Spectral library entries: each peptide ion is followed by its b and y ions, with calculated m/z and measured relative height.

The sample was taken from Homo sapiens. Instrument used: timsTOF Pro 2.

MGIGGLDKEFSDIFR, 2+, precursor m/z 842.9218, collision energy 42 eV
322.19 100 y(2)
435.27 55 y(3)
637.33 63 y(5)
644.31 56 b(7)
772.40 41 b(8)
784.40 15 y(6)
901.44 28 b(9)
913.44 27 y(7)
1041.54 24 y(8)
1156.56 45 y(9)
1363.66 46 b(13)
1383.69 37 y(12)

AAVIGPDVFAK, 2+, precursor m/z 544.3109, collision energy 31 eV
242.15 62 b(3)
355.23 59 b(4)
365.22 72 y(3)
412.26 66 b(5)
464.29 77 y(4)
676.37 77 y(6)
733.39 72 y(7)
846.47 100 y(8)
945.54 56 y(9)

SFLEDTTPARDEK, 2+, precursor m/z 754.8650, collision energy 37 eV
235.11 73 b(2)
391.18 54 y(3)
693.31 100 b(6)
715.37 48 y(6)
917.47 54 y(8)
1032.50 50 y(9)
1118.55 43 b(10)
1161.54 67 y(10)
1233.57 99 b(11)
1274.62 57 y(11)

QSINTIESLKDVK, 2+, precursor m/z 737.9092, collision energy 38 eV
246.18 93 y(2)
361.21 93 y(3)
443.22 44 b(4)
489.30 81 y(4)
544.27 60 b(5)
689.42 87 y(6)
818.46 100 y(7)
931.55 98 y(8)
986.52 57 b(9)
1032.59 67 y(9)
1146.64 44 y(10)
1229.64 41 b(11)
1259.72 28 y(11)
1328.71 64 b(12)

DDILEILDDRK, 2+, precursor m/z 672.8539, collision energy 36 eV
303.21 33 y(2)
344.15 52 b(3)
418.24 31 y(3)
457.23 64 b(4)
533.27 52 y(4)
586.27 47 b(5)
646.35 100 y(5)
699.36 66 b(6)
759.44 26 y(6)
888.48 55 y(7)
1001.56 43 y(8)

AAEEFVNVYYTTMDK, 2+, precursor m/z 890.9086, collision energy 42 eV
262.14 65 y(2)
548.24 100 b(5)
595.28 77 y(5)
758.34 62 y(6)
860.41 81 b(8)
921.40 92 y(7)
1134.51 67 y(9)
1233.58 65 y(10)
1380.65 49 y(11)

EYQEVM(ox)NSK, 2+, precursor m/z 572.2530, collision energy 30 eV
234.14 32 y(2)
293.11 41 b(2)
348.19 36 y(3)
421.17 86 b(3)
495.22 50 y(4)
550.21 36 b(4)
594.29 71 y(5)
649.28 24 b(5)
723.33 100 y(6)
851.39 60 y(7)
997.39 3 b(8)
1014.46 27 y(8)

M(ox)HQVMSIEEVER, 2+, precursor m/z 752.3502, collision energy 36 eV
285.10 68 b(2)
512.23 100 b(4)
861.43 61 y(7)
992.47 60 y(8)
1091.54 63 y(9)
1219.60 94 y(10)

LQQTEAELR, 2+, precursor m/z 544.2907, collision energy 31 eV
242.15 30 b(2)
288.20 39 y(2)
417.25 16 y(3)
488.28 20 y(4)
617.33 39 y(5)
718.37 12 y(6)
846.43 100 y(7)
974.49 23 y(8)